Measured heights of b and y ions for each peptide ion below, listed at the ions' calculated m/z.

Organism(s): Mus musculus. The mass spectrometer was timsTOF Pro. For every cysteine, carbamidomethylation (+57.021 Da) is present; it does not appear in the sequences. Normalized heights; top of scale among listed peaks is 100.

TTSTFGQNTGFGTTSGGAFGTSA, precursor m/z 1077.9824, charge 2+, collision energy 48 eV
335.156: 43 "y4"; 391.182: 50 "b4"; 482.225: 33 "y5"; 538.251: 70 "b5"; 610.283: 100 "y7"
667.305: 24 "y8"; 723.331: 46 "b7"; 754.337: 64 "y9"; 855.384: 67 "y10"; 938.421: 26 "b9"
995.443: 68 "b10"; 1013.453: 45 "y12"

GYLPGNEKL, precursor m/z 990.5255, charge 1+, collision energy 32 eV
560.304: 63 "y5"; 657.357: 100 "y6"; 731.336: 45 "b7"; 770.441: 100 "y7"; 859.431: 41 "b8"

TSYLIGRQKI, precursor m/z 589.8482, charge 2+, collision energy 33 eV
352.150: 37 "b3"; 388.255: 17 "y3"; 465.234: 19 "b4"; 544.357: 18 "y4"; 578.318: 13 "b5"
601.378: 88 "y5"; 714.462: 100 "y6"; 791.441: 7 "b7"; 827.546: 20 "y7"; 919.500: 9 "b8"
990.609: 26 "y8"; 1077.641: 11 "y9"

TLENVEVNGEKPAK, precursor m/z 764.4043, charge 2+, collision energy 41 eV
315.203: 57 "y3"; 344.182: 58 "b3"; 443.298: 44 "y4"; 458.225: 75 "b4"; 557.293: 39 "b5"
572.340: 60 "y5"; 629.362: 99 "y6"; 686.336: 64 "b6"; 743.405: 100 "y7"; 785.404: 61 "b7"
842.473: 74 "y8"; 899.447: 56 "b8"; 956.468: 78 "b9"; 971.516: 48 "y9"; 1070.584: 42 "y10"

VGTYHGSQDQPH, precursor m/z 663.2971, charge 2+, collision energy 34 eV
381.188: 26 "y3"; 421.208: 13 "b4"; 496.215: 24 "y4"; 558.267: 81 "b5"; 615.289: 18 "b6"
624.274: 16 "y5"; 702.321: 19 "b7"; 711.306: 24 "y6"; 768.327: 100 "y7"; 830.379: 9 "b8"
905.386: 65 "y8"; 945.406: 43 "b9"; 1068.449: 20 "y9"; 1073.465: 58 "b10"

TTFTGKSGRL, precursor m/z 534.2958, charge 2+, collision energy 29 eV
350.171: 55 "b3"; 432.257: 77 "y4"; 451.219: 59 "b4"; 560.352: 49 "y5"; 617.373: 73 "y6"
718.421: 100 "y7"; 865.489: 39 "y8"; 936.490: 20 "b9"; 966.537: 38 "y9"

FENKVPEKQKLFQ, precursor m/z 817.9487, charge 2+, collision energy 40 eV
391.161: 38 "b3"; 519.256: 78 "b4"; 535.324: 72 "y4"; 618.325: 100 "b5"; 715.377: 38 "b6"
791.477: 34 "y6"; 844.420: 47 "b7"; 1017.573: 67 "y8"; 1100.573: 8 "b9"

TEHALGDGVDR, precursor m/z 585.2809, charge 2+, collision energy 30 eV
439.194: 49 "b4"; 446.236: 75 "y4"; 552.278: 9 "b5"; 561.263: 39 "y5"; 609.299: 34 "b6"
618.284: 81 "y6"; 731.368: 100 "y7"; 802.405: 53 "y8"; 939.464: 23 "y9"

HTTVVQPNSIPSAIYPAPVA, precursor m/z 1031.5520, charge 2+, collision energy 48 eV
439.230: 29 "b4"; 454.266: 100 "y5"; 538.298: 13 "b5"; 617.329: 68 "y6"; 666.357: 44 "b6"
877.453: 72 "b8"; 964.485: 41 "b9"; 985.535: 70 "y10"; 1077.569: 52 "b10"